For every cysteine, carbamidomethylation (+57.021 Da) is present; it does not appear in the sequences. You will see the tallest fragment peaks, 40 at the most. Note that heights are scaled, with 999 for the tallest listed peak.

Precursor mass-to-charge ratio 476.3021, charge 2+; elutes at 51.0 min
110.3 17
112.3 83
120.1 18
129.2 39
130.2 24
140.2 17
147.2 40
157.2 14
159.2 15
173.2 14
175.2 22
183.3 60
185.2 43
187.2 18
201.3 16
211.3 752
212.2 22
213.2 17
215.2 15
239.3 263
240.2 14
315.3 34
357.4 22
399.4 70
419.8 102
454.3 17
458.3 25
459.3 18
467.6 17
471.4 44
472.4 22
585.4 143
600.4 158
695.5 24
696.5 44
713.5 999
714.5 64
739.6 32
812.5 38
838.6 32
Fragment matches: 147.2 y1 +K, 315.3 y3 +PA, 471.4 y4 +R, 600.4 y5 +E, 713.5 y6 +I, 357.4 y6^2, 812.5 y7 +V, 140.2 b1 +(+26)-I, 239.3 b2 +V, 129.2 y1-18, 695.5 y6-18, 696.5 y6-17, 112.3 a1, 211.3 a2, 714.5 y6 13C
Candidate peptides:
  (+26)-IVIERPAK (leaning, 65%)

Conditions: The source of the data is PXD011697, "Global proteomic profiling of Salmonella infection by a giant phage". The enzyme used for digestion was trypsin. Mass spectrometer: Orbitrap Fusion Lumos. Fragment masses are of low resolution, good to about 0.5 m/z.